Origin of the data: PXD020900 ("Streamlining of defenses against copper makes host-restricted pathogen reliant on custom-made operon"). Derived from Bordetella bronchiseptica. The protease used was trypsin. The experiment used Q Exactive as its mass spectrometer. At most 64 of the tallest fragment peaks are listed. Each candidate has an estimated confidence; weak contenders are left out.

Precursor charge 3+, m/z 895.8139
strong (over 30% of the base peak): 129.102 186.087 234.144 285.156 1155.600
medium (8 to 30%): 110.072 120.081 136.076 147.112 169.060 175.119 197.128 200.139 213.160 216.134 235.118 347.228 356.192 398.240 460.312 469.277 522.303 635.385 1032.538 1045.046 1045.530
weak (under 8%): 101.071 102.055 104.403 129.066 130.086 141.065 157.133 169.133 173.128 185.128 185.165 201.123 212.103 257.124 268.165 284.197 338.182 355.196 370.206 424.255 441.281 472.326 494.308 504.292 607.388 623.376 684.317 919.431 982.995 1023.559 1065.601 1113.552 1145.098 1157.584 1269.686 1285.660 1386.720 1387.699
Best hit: GQVLAKPGSINPHTDFTAEVYILSK
Assignment confidence: 99%
Competing matches: n/a
Molecular formula: C122H193N31O37; Calculated mass: 2684.4174 Da; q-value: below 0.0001; Measured neutral mass: 2684.420 Da; Residues the ladder does not order: G1-Q2, P7-N11, P12-H13, D15-F16, T17-V20
What each peak is:
mz,ion
147.11,y1
234.14,y2
347.23,y3
460.31,y4
623.38,y5
1023.56,y9
1285.66,y11
1386.72,y12
1045.05,y19++
186.09,b2
285.16,b3
398.24,b4
469.28,b5
1065.60,b11
1113.55,b21++
129.10,y1-H2O
130.09,y1-NH3
216.13,y2-H2O
169.06,b2-NH3
441.28,a5
157.13,int LA-CO
173.13,int SI-CO
185.13,int LA
185.17,int VL-CO
200.14,int AK
201.12,int SI
212.10,int NP
213.16,int VL
235.12,int PH
284.20,int VLA
355.20,int PGSI
370.21,int KPGS
101.07,imm(Q)
102.06,imm(E)
110.07,imm(H)
120.08,imm(F)
136.08,imm(Y)